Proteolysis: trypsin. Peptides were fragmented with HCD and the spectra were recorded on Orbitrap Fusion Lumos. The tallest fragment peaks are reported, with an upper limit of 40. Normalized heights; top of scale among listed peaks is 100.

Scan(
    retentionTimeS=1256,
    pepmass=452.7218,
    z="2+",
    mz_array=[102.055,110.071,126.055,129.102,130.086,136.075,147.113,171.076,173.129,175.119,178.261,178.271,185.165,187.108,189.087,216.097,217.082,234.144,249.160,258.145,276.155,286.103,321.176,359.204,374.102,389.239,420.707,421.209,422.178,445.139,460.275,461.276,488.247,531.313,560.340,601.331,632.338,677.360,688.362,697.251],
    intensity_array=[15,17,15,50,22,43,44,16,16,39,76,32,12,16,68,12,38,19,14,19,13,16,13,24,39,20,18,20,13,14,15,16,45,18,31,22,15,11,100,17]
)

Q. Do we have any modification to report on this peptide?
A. Nope.

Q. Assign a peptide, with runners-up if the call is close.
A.
- SESLESPR | confident

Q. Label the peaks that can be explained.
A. {"immonium E": 102.06, "y1": 175.12, "a2": 189.09, "b2": 217.08, "b3-H2O": 286.10, "y3": 359.20, "y4": 488.25, "y5": 601.33, "y6": 688.36}

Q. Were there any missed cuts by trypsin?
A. The peptide contains none.

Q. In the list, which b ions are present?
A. b2.

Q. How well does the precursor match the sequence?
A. Calculated m/z 452.7222 implies an error of -0.8 ppm.

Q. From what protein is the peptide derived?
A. Rho guanine nucleotide exchange factor 2 (ARHGEF2, A0A2I3MNQ9, Papio anubis), residues 706 to 713.